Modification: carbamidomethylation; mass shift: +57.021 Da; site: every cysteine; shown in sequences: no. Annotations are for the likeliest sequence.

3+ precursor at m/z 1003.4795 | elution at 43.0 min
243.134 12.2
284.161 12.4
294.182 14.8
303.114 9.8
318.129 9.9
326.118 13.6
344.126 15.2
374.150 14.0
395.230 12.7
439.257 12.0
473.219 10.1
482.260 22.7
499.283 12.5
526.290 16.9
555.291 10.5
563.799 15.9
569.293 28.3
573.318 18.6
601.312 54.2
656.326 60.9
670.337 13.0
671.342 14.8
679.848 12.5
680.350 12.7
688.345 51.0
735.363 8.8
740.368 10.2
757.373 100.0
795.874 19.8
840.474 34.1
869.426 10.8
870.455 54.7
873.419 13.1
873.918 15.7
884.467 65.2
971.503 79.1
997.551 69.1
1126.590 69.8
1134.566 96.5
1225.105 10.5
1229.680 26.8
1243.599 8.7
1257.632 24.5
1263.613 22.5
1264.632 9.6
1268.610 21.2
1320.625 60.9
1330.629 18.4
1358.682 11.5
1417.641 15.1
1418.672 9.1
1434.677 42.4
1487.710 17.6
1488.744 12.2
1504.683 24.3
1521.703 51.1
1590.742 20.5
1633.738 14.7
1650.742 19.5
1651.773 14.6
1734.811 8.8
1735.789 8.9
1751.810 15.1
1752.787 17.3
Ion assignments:
  757.373 y(7)
  1134.566 y(10)
  971.503 y(9)
  1126.590 b(11)
  997.551 b(10)
  884.467 b(9)
  656.326 y(6)
  1320.625 y(12)
  870.455 y(8)
  601.312 b(6)
  1521.703 y(14)
  688.345 b(7)
  1434.677 y(13)
  569.293 y(5)
  1257.632 b(12)
  1504.683 y(14)-NH3
  482.260 y(4)
  1263.613 y(11)
  1650.742 y(15)
  573.318 a(6)
  1487.710 b(14)
  563.799 b(11)^2
  873.918 b(17)^2+i
  1751.810 y(16)
  1417.641 y(13)-NH3
  671.342 internal PVIEMT
  294.182 y(2)
  1633.738 y(15)-NH3
  374.150 internal MGNA
  873.419 b(17)^2
  670.337 b(7)-H2O
  395.230 y(3)
  680.350 b(13)^2+i
  679.848 b(13)^2
  499.283 b(10)^2
  284.161 internal VSP
  243.134 internal IE
  439.257 internal PVIE
  1358.682 b(13)
  555.291 b(11)-NH3^2
  318.129 internal TES
  303.114 internal MGN
  735.363 b(14)-H2O^2
Candidate peptides:
- KMGNAVSPVIEMTESNGEYTLTSSSTFK, very high
Calculated mass: 3007.4155 Da; Bond coverage: 20 of 27; Residues the ladder does not order: K1-V6, P8-V9, F27-K28

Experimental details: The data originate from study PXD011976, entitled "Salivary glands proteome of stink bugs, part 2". This one is from Nezara viridula. Sample conditions: material: salivary glands; sex and stage: mature female; extract: soluble protein extract, trypsin digest. Proteins were digested with trypsin. Spectra were acquired on Q Exactive Plus.